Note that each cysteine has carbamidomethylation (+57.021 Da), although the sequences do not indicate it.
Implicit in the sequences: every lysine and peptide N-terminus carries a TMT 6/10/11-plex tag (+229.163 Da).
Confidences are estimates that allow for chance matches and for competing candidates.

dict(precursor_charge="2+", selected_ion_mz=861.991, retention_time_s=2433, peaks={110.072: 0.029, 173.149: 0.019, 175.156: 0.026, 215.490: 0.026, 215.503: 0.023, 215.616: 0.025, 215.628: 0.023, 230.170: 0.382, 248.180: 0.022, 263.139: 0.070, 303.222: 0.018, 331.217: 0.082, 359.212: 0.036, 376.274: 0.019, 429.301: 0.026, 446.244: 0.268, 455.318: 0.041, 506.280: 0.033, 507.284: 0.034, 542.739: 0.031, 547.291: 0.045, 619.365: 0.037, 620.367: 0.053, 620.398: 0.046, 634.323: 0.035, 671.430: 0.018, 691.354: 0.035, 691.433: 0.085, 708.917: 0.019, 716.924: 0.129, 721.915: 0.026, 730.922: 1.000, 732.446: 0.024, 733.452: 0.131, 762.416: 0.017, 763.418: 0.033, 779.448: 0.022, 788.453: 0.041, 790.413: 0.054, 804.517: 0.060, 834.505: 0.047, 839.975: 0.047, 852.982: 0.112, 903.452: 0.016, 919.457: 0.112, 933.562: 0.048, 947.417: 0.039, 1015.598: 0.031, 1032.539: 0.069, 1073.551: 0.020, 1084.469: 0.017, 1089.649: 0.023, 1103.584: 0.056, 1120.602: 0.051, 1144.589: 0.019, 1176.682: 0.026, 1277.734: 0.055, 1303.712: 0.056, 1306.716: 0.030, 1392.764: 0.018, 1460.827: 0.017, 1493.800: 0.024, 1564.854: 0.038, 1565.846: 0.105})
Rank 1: TDTSGVEIAKPF
Confidence: very strong, 99%
Mods: only the fixed ones
Theoretical neutral mass: 1721.9605 Da
Share of listed intensity explained: 68%
Bond coverage: 10 of 11
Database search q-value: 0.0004
Source protein: Chemotaxis protein CheX (DQK91_15550, A0A6P1ZDF9)
Position in protein: 2-13
Protein's organism: Oceanidesulfovibrio marinus
Termini: one end was not made by the enzyme
Fragment matches:
230.17 cleaved tag
263.14 y2
303.22 a1
331.22 b1
429.30 internal AK
446.24 b2
455.32 internal KP
547.29 b3
620.40 y3
634.32 b4
671.43 internal EIAK
691.43 y4
721.92 b10-H2O²⁺
730.92 b10²⁺
762.42 a6
779.45 b11²⁺
790.41 b6
804.52 y5
852.98 p-H2O²⁺
919.46 b7
933.56 y6
1015.60 y7-NH3
1032.54 b8
1089.65 y8
1103.58 b9
1176.68 y9
1277.73 y10
1392.76 y11
1460.83 b10

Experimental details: Sample origin: Oceanidesulfovibrio marinus. The sample: run type: fraction series; strain: CS1; material: cells. Peptides were generated by digestion with trypsin. MS instrument: Q Exactive Plus | fragmentation: HCD.